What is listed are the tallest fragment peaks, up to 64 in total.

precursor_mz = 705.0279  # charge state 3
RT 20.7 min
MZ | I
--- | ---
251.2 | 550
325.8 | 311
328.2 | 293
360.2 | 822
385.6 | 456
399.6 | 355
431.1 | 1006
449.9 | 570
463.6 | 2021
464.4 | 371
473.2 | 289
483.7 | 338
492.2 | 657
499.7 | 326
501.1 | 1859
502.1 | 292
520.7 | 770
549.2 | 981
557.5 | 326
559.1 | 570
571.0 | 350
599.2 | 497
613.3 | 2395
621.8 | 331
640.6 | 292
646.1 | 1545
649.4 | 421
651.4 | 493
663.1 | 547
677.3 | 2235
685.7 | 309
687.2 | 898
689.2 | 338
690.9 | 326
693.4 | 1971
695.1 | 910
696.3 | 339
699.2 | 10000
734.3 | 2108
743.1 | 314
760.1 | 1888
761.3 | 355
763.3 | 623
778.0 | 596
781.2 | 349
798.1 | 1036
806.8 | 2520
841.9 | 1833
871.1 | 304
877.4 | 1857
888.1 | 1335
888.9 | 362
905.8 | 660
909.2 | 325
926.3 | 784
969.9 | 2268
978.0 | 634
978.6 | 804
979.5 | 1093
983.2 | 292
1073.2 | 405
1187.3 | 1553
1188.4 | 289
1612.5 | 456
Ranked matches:
  (tmt)-RDSPLQGGGQQNSQAGQR [0.99]
Mods: a TMT 6/10/11-plex tag on the N-terminus
Molecular formula: C81[13C]4H142N31[15N]O31
Calculated monoisotopic mass: 2112.0623 Da
Error: -0.2 ppm
Share of listed intensity explained: 79%
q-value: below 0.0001
Precursor neutral mass: 2112.062 Da
Assigned peaks: 360.2 [y3], 431.1 [y4], 559.1 [y5], 646.1 [y6], 760.1 [y7], 888.1 [y8], 1073.2 [y10], 1187.3 [y12], 763.3 [y15++], 1612.5 [y16], 806.8 [y16++], 501.1 [b2], 251.2 [b2++], 798.1 [b5], 399.6 [b5++], 926.3 [b6], 463.6 [b6++], 983.2 [b7], 492.2 [b7++], 520.7 [b8++], 549.2 [b9++], 613.3 [b10++], 677.3 [b11++], 734.3 [b12++], 778.0 [b13++], 841.9 [b14++], 877.4 [b15++], 905.8 [b16++], 969.9 [b17++], 743.1 [y7-NH3], 871.1 [y8-NH3], 499.7 [y9-H2O++], 571.0 [b3-NH3], 781.2 [b5-NH3], 909.2 [b6-NH3], 473.2 [a2], 699.2 [parent-H2O+++], 502.1 [b2 isotope], 761.3 [y7 isotope], 888.9 [y8 isotope], 1188.4 [y12 isotope]

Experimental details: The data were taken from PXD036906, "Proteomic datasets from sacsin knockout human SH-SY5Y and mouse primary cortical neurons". Source species: Mus musculus. The proteins had been digested by trypsin. Frag. method: CID. The fragment scans are low resolution (about ±0.5 m/z).